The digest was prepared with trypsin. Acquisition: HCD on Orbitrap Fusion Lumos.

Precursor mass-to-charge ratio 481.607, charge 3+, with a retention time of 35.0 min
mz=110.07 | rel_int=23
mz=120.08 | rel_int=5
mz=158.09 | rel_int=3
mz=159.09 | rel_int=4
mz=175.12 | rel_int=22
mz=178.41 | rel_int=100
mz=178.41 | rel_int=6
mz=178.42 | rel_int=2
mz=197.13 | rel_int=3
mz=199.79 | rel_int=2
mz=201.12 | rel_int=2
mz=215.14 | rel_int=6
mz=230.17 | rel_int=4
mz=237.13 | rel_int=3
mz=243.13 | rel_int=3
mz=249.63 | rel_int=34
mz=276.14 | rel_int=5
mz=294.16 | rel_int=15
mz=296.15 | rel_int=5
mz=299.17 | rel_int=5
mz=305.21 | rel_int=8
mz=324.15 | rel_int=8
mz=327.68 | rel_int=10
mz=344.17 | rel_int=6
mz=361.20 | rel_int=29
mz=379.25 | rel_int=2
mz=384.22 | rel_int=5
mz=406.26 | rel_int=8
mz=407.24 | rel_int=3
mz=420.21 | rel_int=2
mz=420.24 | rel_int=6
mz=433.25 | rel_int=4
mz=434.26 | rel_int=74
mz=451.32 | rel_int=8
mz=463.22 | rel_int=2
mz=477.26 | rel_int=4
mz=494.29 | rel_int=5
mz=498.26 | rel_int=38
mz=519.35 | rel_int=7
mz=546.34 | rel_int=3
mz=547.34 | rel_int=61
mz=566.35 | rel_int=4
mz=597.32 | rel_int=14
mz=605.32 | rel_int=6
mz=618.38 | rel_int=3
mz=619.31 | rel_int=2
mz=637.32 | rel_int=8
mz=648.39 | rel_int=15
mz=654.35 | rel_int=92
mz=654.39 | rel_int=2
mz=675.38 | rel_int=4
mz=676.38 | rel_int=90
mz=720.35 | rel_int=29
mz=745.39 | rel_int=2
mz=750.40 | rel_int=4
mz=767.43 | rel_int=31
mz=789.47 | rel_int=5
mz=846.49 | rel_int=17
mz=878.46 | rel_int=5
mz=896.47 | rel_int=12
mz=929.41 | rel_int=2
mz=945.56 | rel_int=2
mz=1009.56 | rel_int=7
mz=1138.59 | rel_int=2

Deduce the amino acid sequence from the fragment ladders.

The precursor is at m/z 481.607, its charge is 3+, and its neutral mass is 1441.799 Da.

y ions read from the C-terminal end; the starting point is water plus a proton (19.018):
y1 175.12: +156.10 = R
y2 361.20: +186.08 = W
y3 498.26: +137.06 = H
y4 597.32: +99.06 = V
y5 654.35: +57.03 = G
y6 767.43: +113.08 = L/I
y7 896.47: +129.04 = E
y8 1009.56: +113.09 = L/I
MH+ - last y ion: 433.25 = E with the terminal +304.21

b ladder (N-terminus first), start = proton (1.007):
b1 434.26: +433.25 = E with the terminal +304.21
b2 547.34: +113.08 = L/I
b3 676.38: +129.04 = E
b4 789.47: +113.09 = L/I
b5 846.49: +57.02 = G
b6 945.56: +99.07 = V
Subtracting water and the last b ion from MH+: 479.24 = residues left unassigned

(+304.21)-ELEIGVHWR is the matched peptide, and its calculated mass is 1441.800 Da. The ladders do not distinguish L from I.

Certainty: 99%
Annotation: {"110.07": "immonium H", "158.09": "y1-NH3", "159.09": "immonium W", "175.12": "y1", "215.14": "internal LE-CO", "237.13": "internal VH", "243.13": "internal LE", "249.63": "y3 2+", "294.16": "internal GVH", "296.15": "internal HW-CO", "299.17": "y4 2+", "305.21": "whole tag", "324.15": "internal HW", "327.68": "y5 2+", "344.17": "y2-NH3", "361.20": "y2", "384.22": "y6 2+", "406.26": "a1", "407.24": "internal IGVH", "434.26": "b1", "498.26": "y3", "519.35": "a2", "547.34": "b2", "597.32": "y4", "637.32": "y5-NH3", "648.39": "a3", "654.35": "y5", "676.38": "b3", "750.40": "y6-NH3", "767.43": "y6", "789.47": "b4", "846.49": "b5", "878.46": "y7-H2O", "896.47": "y7", "945.56": "b6", "1009.56": "y8"}